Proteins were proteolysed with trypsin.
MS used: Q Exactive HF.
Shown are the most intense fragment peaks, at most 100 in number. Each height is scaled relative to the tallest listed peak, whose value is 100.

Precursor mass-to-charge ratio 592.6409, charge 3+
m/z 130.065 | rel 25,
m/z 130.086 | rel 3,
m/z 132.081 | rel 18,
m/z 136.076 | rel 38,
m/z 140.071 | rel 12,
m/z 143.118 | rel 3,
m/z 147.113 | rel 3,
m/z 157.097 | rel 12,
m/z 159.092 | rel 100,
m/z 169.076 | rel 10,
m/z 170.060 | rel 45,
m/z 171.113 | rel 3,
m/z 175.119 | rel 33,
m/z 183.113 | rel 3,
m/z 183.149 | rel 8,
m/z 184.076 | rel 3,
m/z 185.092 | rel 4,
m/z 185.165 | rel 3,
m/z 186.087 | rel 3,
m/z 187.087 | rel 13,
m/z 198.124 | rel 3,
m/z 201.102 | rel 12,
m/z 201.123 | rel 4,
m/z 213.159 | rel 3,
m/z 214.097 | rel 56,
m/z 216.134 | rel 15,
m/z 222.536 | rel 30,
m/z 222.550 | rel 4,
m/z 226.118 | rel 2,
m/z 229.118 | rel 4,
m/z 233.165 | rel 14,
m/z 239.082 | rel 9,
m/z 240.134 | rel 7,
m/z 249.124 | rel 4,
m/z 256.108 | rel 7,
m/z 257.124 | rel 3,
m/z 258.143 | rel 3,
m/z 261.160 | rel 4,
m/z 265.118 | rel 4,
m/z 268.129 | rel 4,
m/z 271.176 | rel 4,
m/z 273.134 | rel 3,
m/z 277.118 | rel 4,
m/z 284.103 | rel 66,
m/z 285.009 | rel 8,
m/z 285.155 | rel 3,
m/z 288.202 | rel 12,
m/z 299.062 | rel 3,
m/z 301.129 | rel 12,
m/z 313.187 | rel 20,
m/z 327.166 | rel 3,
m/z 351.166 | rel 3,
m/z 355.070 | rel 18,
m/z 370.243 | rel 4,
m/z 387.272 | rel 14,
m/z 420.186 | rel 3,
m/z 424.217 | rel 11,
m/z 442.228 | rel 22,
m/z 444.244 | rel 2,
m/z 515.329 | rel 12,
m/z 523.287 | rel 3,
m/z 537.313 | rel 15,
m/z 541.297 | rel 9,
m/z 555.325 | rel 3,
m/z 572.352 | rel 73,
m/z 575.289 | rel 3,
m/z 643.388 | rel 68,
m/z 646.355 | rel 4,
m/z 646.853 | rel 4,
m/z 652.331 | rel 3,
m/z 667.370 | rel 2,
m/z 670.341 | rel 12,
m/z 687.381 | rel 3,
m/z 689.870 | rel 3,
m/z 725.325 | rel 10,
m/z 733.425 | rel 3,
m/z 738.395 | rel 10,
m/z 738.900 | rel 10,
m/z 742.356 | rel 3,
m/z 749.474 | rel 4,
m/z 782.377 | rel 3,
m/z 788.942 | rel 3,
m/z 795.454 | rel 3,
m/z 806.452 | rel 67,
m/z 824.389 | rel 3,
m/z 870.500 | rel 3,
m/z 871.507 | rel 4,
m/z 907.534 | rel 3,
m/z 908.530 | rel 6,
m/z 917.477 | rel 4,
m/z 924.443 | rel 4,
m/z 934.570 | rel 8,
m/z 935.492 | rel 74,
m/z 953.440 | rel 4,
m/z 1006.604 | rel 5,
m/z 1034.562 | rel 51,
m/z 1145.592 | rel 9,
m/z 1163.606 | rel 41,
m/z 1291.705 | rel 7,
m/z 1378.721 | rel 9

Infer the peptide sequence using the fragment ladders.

The precursor, m/z 592.6409 with charge state 3+, has neutral mass 1774.901 Da.

The y-ion series, read from the C-terminus, with a start of 19.018 (water plus a proton):
y1 175.119: +156.101 = R
y2 288.202: +113.083 = L/I
y3 387.272: +99.070 = V
y4 515.329: +128.057 = Q
y5 572.352: +57.023 = G
y6 643.388: +71.036 = A
y7 806.452: +163.064 = Y
y8 935.492: +129.040 = E
y9 1034.562: +99.070 = V
y10 1163.606: +129.044 = E
y11 1291.705: +128.099 = K
y12 1378.721: +87.016 = S
Remaining mass between the last y ion and MH+: 397.19 = an unread stretch

b series read N-terminus first; origin at a proton (1.007):
b2 301.129: +300.122 = perhaps H + Y, or N + W (order unknown)
b? 742.356: +441.227 = an unread stretch

Between the cleavages of b 301.129 and y 1378.721, by the precursor mass: 97.07 = P

That gives [gap 300.122]PSKEVEYAGQVLR; these steps do not settle the rest. Mass does not tell L from I, so L stands for either.

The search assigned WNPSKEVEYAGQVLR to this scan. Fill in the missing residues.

WN accounts for the 300.122 gap (calc. 300.122).
Total: 1774.900 Da calculated, 1774.901 Da from the precursor.

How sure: very strong
Interpreted peaks: 175.12 [y1 +R]; 288.20 [y2 +L]; 387.27 [y3 +V]; 515.33 [y4 +Q]; 572.35 [y5 +G]; 643.39 [y6 +A]; 806.45 [y7 +Y]; 935.49 [y8 +E]; 1034.56 [y9 +V]; 1163.61 [y10 +E]; 1291.71 [y11 +K]; 646.36 [y11++]; 1378.72 [y12 +S]; 689.87 [y12++]; 738.40 [y13++ +P]; 301.13 [b2 +WN]; 742.36 [b6]; 271.18 [y2-NH3]; 370.24 [y3-NH3]; 555.33 [y5-NH3]; 917.48 [y8-H2O]; 1145.59 [y10-H2O]; 284.10 [b2-NH3]; 725.33 [b6-NH3]; 824.39 [b7-NH3]; 953.44 [b8-NH3]; 273.13 [a2]; 157.10 [int(PS-CO)]; 185.09 [int(PS)]; 185.17 [int(VL-CO)]; 186.09 [int(GQ)]; 198.12 [int(SK-H2O)]; 201.12 [int(EV-CO)]; 213.16 [int(VL)]; 216.13 [int(SK)]; 229.12 [int(EV)]; 240.13 [int(KE-H2O)]; 257.12 [int(AGQ)]; 258.14 [int(KE)]; 285.16 [int(GQV)]; 313.19 [int(PSK)]; 420.19 [int(YAGQ)]; 442.23 [int(PSKE)]; 444.24 [int(SKEV)]; 541.30 [int(PSKEV)]; 670.34 [int(PSKEVE)]; 136.08 [imm(Y)]; 159.09 [imm(W)]; 646.85 [y11++ iso1]; 738.90 [y13++ iso1]